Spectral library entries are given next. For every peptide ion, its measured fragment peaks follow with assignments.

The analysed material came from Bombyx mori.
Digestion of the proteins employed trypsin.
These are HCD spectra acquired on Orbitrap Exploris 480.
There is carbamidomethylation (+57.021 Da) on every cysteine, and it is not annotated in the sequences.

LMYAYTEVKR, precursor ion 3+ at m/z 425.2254
136.076	100	imm Y
143.082	7	?
143.118	6	?
147.113	22	?
158.093	5	y1-NH3
161.093	7	?
169.098	5	?
169.134	73	?
175.119	39	y1
178.134	5	?
186.124	7	?
187.145	16	?
197.128	6	?
203.084	5	?
207.113	36	?
209.106	5	?
214.119	8	?
216.099	10	?
217.137	33	a2
222.097	6	?
223.156	34	?
226.120	8	?
235.109	16	?
242.151	5	?
244.130	7	?
247.109	5	?
251.151	24	?
261.156	25	?
267.117	24	?
295.111	7	?
303.215	5	y2
313.189	5	?
315.169	7	?
316.692	5	y5++
322.187	8	?
360.225	20	?
361.190	14	?
366.149	5	internal MYA
387.188	9	?
398.223	9	y6++
402.283	9	y3
433.742	7	y7++
458.259	9	internal TEVK
459.292	8	?
468.250	5	?
469.229	6	?
472.327	9	?
486.258	27	?
490.284	5	?
491.286	6	?
531.327	14	y4
563.334	5	?
573.339	10	?
583.361	5	?
599.343	6	?
600.386	48	?
632.374	34	y5
657.357	5	?
660.390	6	?
661.395	14	?
674.383	9	?
713.469	41	?
795.438	39	y6
866.475	32	y7
Certainty: secure, 99%